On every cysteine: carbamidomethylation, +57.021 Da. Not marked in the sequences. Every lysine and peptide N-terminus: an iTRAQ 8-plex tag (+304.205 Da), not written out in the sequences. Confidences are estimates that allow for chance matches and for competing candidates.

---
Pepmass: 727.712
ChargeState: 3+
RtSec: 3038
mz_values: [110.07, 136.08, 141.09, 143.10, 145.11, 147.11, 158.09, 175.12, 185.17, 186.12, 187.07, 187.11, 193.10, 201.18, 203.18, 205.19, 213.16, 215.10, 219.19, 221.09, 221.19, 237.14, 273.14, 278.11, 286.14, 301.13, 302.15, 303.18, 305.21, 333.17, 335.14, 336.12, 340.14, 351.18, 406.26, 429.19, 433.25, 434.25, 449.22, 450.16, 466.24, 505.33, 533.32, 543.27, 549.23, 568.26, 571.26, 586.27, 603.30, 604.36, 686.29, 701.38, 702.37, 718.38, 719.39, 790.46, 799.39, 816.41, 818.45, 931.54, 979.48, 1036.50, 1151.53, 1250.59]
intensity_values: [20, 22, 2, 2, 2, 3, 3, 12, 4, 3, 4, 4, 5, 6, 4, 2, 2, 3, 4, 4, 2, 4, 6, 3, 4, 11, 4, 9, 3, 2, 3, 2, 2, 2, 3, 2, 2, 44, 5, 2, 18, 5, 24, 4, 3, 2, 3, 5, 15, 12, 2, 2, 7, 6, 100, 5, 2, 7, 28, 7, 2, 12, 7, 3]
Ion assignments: 175.12 -> y1, 303.18 -> y3, 466.24 -> y4, 603.30 -> y5, 302.15 -> y5^2, 702.37 -> y6, 816.41 -> y7, 979.48 -> y8, 1036.50 -> y9, 1151.53 -> y10, 1250.59 -> y11, 434.25 -> b1, 533.32 -> b2, 604.36 -> b3, 719.39 -> b4, 818.45 -> b5, 931.54 -> b6, 158.09 -> y1-NH3, 449.22 -> y4-NH3, 586.27 -> y5-NH3, 799.39 -> y7-NH3, 701.38 -> b4-H2O, 406.26 -> a1, 505.33 -> a2, 790.46 -> a5, 185.17 -> VL-CO internal, 187.07 -> AD internal, 187.11 -> DV-CO internal, 193.10 -> GY-CO internal, 213.16 -> VL internal, 215.10 -> DV internal, 221.09 -> GY internal, 237.14 -> VH internal, 273.14 -> HY-CO internal, 278.11 -> YN internal, 286.14 -> VAD internal, 301.13 -> HY internal, 335.14 -> GYN internal, 336.12 -> DGY internal, 351.18 -> NVH internal, 429.19 -> HYGA internal, 450.16 -> DGYN internal, 110.07 -> Imm-H, 136.08 -> Imm-Y, 305.21 -> cleaved tag
Putative peptide: EVADVLVDGYNVHYGAR [very strong, 99%]
Molecular formula: C90[13C]7H149N26[15N]O30
Calculated mass: 2180.1169 Da
Matched intensity: 89%
Backbone bonds with an ion: 15 of 16
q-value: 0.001
Stretches of unproven order: G15-A16

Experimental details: This one is from Rattus rattus. Proteins digested, iTRAQ 8-plex labelled, pooled, fractionated by liquid chromatography (fractions each run separately), analysed by LC-MS/MS on LTQ Orbitrap Velos. Experimental condition: material: INS-1E insulinoma cells; strain: INS-1E. Proteolysis was carried out with trypsin. Instrument: LTQ Orbitrap Velos, HCD.